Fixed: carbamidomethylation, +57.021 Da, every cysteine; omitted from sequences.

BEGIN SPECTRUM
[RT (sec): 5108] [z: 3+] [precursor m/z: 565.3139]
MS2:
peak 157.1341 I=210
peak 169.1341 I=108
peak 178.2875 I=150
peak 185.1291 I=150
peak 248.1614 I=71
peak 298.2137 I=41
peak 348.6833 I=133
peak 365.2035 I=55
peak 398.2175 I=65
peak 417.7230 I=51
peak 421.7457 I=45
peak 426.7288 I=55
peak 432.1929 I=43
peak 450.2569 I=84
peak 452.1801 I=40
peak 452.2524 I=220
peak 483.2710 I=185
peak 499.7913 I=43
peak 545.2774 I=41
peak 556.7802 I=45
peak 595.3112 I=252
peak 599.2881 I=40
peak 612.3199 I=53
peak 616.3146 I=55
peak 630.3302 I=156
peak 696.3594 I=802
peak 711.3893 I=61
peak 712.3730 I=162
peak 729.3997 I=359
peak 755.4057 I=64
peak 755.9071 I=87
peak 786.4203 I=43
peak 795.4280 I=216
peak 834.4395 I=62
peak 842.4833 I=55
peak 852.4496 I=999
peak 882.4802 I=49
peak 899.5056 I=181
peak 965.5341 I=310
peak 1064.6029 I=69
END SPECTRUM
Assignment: ALLNSMVIGVTE[+14.0157]GFTK [fairly high, 90%]
PTMs: methylation on E12
Chemical formula: C76H128N18O23S
Precursor mass error: +4.6 ppm
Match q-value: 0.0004
From protein: Large ribosomal subunit protein uL6 (rplF, P0AG57)
Protein's organism: Escherichia coli
Observed mass: 1692.920 Da
Residues the ladder does not order: A1-L2, N4-M6, G13-F14, T15-K16
Annotated peaks:
* 157.1341 = a2+
* 185.1291 = b2+
* 248.1614 = y2+
* 298.2137 = b3+
* 348.6833 = y6++
* 398.2175 = y7++
* 417.7230 = y8-H2O++
* 426.7288 = y8++
* 432.1929 = internal NSMV
* 452.2524 = y4+
* 483.2710 = y9++
* 595.3112 = y5+
* 612.3199 = b6-H2O+
* 630.3302 = b6+
* 696.3594 = y6+
* 711.3893 = b7-H2O+
* 712.3730 = b7-NH3+
* 729.3997 = b7+
* 755.4057 = y14++
* 755.9071 = y14++ iso1
* 795.4280 = y7+
* 834.4395 = y8-H2O+
* 842.4833 = b8+
* 852.4496 = y8+
* 882.4802 = b9-NH3+
* 899.5056 = b9+
* 965.5341 = y9+
* 1064.6029 = y10+

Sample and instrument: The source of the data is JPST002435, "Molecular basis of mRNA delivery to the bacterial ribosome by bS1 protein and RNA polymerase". The biological source of the sample is Escherichia coli. The sample: fraction: peptide SEC fraction 8. Proteins were proteolysed with trypsin. Mass spectrometer: Orbitrap Fusion Lumos. Fragmentation method: HCD.